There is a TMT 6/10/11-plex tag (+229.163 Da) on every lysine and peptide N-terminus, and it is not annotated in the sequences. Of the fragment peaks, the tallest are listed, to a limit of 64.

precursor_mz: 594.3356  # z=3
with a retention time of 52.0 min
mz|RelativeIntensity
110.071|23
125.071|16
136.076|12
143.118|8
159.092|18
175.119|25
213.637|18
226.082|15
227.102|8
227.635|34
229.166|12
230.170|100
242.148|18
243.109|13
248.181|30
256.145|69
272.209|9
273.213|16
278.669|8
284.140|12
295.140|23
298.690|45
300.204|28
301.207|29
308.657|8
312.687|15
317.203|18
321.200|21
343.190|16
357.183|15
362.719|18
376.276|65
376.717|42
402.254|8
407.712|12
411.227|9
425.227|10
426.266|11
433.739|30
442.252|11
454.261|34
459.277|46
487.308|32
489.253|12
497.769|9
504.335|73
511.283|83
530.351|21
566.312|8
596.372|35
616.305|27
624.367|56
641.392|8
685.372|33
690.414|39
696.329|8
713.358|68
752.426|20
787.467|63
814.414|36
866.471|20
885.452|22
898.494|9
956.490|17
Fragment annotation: 110.071: imm H | 159.092: imm W | 227.635: b2²⁺ | 230.170: cleaved tag | 242.148: LQ internal | 243.109: QN internal | 256.145: b3²⁺ | 284.140: PW internal | 312.687: b4²⁺ | 317.203: b1 | 376.276: y1 | 376.717: b5²⁺ | 425.227: b6-NH3²⁺ | 426.266: a2 | 433.739: b6²⁺ | 454.261: b2 | 487.308: y2-NH3 | 489.253: b7-NH3²⁺ | 497.769: b7²⁺ | 504.335: y2 | 511.283: b3 | 596.372: a4 | 624.367: b4 | 690.414: y3 | 752.426: b5 | 787.467: y4 | 866.471: b6 | 898.494: y5-NH3
Best match: SHGLQNQPWQK 0.99
Elemental formula: C74[13C]8H127N21[15N]2O21
Error: +3.6 ppm
Cleavages seen: 10 of 10
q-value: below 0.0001
Measured neutral mass: 1779.985 Da
Order taken from the database: none

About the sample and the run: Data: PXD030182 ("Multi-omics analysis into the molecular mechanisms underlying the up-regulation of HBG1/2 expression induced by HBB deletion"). Sample species: Homo sapiens. Sample details: strain: HUDEP2; material: cells; mixed conditions: wild type and HBB knockout. Protease used: trypsin. Instrument: LTQ Orbitrap (fragmentation by HCD).